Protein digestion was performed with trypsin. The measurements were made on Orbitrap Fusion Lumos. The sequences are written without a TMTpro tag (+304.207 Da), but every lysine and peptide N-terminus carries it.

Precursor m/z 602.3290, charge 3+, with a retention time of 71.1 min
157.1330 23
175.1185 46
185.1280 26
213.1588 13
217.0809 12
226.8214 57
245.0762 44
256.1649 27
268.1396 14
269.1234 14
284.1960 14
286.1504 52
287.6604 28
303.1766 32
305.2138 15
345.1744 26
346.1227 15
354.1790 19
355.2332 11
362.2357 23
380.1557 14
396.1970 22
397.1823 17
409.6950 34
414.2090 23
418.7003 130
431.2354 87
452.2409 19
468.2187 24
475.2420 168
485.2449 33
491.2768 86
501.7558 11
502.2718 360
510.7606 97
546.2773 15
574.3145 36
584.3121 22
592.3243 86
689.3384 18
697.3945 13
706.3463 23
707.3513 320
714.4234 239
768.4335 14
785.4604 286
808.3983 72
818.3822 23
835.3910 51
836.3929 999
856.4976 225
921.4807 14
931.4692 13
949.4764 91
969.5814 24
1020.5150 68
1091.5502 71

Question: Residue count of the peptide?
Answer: Length: 14 residues.

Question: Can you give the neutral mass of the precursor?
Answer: The m/z less the proton mass (1.00728), all multiplied by 3, is 1803.965 Da.

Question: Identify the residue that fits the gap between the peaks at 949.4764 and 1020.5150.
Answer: Gap: 71.0386 | Match: alanine (A) | Residue mass: 71.0371

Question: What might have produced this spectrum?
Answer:
* GETDELAALVAQQR (99%)

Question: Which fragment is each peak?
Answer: 175.1185 y1+ +R | 303.1766 y2+ +Q | 431.2354 y3+ +Q | 502.2718 y4+ +A | 714.4234 y6+ +LV | 785.4604 y7+ +A | 856.4976 y8+ +A | 969.5814 y9+ +L | 362.2357 b1+ +G | 491.2768 b2+ +E | 592.3243 b3+ +T | 707.3513 b4+ +D | 836.3929 b5+ +E | 949.4764 b6+ +L | 1020.5150 b7+ +A | 1091.5502 b8+ +A | 286.1504 y2-NH3+ | 414.2090 y3-NH3+ | 485.2449 y4-NH3+ | 584.3121 y5-NH3+ | 697.3945 y6-NH3+ | 768.4335 y7-NH3+ | 574.3145 b3-H2O+ | 689.3384 b4-H2O+ | 818.3822 b5-H2O+ | 931.4692 b6-H2O+ | 808.3983 a5+ | 921.4807 a6+ | 157.1330 internal LA-CO | 185.1280 internal LA | 213.1588 internal LV | 217.0809 internal TD | 245.0762 internal DE | 256.1649 internal LAA | 284.1960 internal ALV | 346.1227 internal ETD | 355.2332 internal AALV | 305.2138 intact tag

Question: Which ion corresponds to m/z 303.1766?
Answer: mz=303.1766; ion=y2+; description=the last 2 residues (QR), charge 1+

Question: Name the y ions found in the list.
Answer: y1, y2, y3, y4, y6, y7, y8 and y9.

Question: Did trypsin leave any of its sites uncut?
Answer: Zero missed sites.